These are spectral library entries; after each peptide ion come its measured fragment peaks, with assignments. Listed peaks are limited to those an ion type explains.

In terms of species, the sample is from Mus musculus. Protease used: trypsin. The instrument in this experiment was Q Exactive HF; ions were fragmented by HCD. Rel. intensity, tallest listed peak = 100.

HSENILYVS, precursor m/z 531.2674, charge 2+
(136.076,100) (Y immonium)
(187.107,6) (y2-H2O)
(205.118,13) (y2)
(225.099,6) (b2)
(331.124,3) (internal SEN)
(341.217,4) (internal NIL)
(354.139,3) (b3)
(444.209,4) (internal SENI)
(468.183,18) (b4)
(553.274,10) (a5)
(581.267,48) (b5)
(666.360,6) (a6)
(676.341,8) (b6-H2O)
(677.330,6) (b6-NH3)
(694.351,35) (b6)
(829.419,6) (a7)
(840.392,4) (b7-NH3)
(857.414,11) (b7)
Estimated confidence: 0.98

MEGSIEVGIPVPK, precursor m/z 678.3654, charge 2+
(129.102,26) (y1-H2O)
(130.086,8) (y1-NH3)
(147.113,15) (y1)
(226.155,14) (y2-H2O)
(233.095,39) (a2)
(244.166,100) (y2)
(256.092,6) (internal EGS-H2O)
(261.090,33) (b2)
(268.166,5) (internal GIP)
(274.103,3) (internal EGS)
(286.138,4) (internal EVG)
(318.112,13) (b3)
(367.236,12) (internal VGIP)
(377.148,3) (a4)
(387.133,15) (b4-H2O)
(387.188,8) (internal EGSI)
(399.227,4) (internal IEVG)
(405.144,7) (b4)
(440.287,52) (y4)
(553.370,4) (y5)
(610.393,19) (y6)
(709.462,14) (y7)
(838.503,15) (y8)
(951.592,6) (y9)
(1095.640,14) (y11)
Estimated confidence: 0.99

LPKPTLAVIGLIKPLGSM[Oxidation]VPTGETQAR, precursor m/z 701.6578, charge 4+
(175.119,27) (y1)
(183.149,18) (a2)
(211.144,14) (b2)
(268.166,7) (internal PLG)
(284.198,10) (internal LAV)
(339.239,15) (b3)
(410.770,6) (b8(2+))
(430.217,44) (y8(2+))
(475.264,13) (y4)
(588.268,7) (y11-NH3(2+))
(601.298,8) (internal PLGSM[Oxidation]V)
(650.425,5) (b6)
(661.325,27) (y6)
(721.462,15) (b7)
(762.376,25) (y7)
(820.531,28) (b8)
(841.044,7) (b17-H2O(2+))
(850.047,5) (b17(2+))
(859.427,100) (y8)
(923.561,7) (b18(2+))
(933.613,8) (b9)
(958.500,6) (y9)
(990.630,7) (b10)
(1103.719,5) (b11)
(1216.808,7) (b12)
Estimated confidence: 0.99